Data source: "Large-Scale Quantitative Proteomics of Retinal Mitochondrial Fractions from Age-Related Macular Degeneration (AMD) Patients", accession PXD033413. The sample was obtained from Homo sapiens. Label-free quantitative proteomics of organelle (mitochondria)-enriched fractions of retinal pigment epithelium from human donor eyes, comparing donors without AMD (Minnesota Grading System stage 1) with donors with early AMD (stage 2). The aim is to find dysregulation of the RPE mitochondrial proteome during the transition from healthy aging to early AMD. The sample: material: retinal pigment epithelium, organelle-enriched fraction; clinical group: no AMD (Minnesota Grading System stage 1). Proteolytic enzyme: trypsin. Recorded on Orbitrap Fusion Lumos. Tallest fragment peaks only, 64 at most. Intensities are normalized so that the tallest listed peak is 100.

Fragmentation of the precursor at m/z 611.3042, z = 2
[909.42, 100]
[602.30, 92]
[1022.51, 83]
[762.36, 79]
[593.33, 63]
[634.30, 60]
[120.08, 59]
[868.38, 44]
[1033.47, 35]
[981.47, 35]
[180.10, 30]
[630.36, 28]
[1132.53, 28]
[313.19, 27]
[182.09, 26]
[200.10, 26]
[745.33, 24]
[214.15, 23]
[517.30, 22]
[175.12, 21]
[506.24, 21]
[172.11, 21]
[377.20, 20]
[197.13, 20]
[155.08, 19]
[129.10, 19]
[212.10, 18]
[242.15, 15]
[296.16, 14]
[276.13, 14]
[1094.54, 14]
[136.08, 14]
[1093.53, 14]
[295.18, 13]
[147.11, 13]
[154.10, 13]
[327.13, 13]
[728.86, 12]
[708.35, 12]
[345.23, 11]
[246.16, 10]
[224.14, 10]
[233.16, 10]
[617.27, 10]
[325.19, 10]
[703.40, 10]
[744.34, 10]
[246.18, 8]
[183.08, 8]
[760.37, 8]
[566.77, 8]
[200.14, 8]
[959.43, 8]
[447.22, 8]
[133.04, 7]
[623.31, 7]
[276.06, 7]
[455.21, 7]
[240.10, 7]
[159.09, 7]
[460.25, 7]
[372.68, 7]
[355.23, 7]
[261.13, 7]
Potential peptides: {"QALFQQEMAR": "high, 99%"}
Elemental formula: C52H84N16O16S
Monoisotopic mass: 1220.5972 Da
Mass error: -2.7 ppm
Share of listed intensity explained: 57%
Backbone bonds with an ion: 9 of 9
Source protein: Transmembrane prolyl 4-hydroxylase (P4HTM, Q9NXG6)
Position in protein: 467-476
Precursor neutral mass: 1220.594 Da
Order not shown by the fragments: none
Fragment matches: 120.08 -> imm(F), 172.11 -> a2, 175.12 -> y1, 182.09 -> b2-H2O, 183.08 -> b2-NH3, 200.10 -> b2, 246.16 -> y2, 276.13 -> int(FQ), 295.18 -> b3-H2O, 296.16 -> b3-NH3, 313.19 -> b3, 372.68 -> y6-H2O²⁺, 377.20 -> y3, 455.21 -> y7²⁺, 460.25 -> b4, 506.24 -> y4, 602.30 -> parent-H2O²⁺, 617.27 -> y5-NH3, 634.30 -> y5, 744.34 -> y6-H2O, 745.33 -> y6-NH3, 762.36 -> y6, 909.42 -> y7, 959.43 -> b8-NH3, 1022.51 -> y8, 1093.53 -> y9, 1094.54 -> y9 iso1
Likely interfering peptide: IM(+15.99)DPNIVGSEHYDVAR [z=3] - 261.13 -> b2, 345.23 -> y3, 623.31 -> y5, 760.37 -> y6, 1033.47 -> y9, 1132.53 -> y10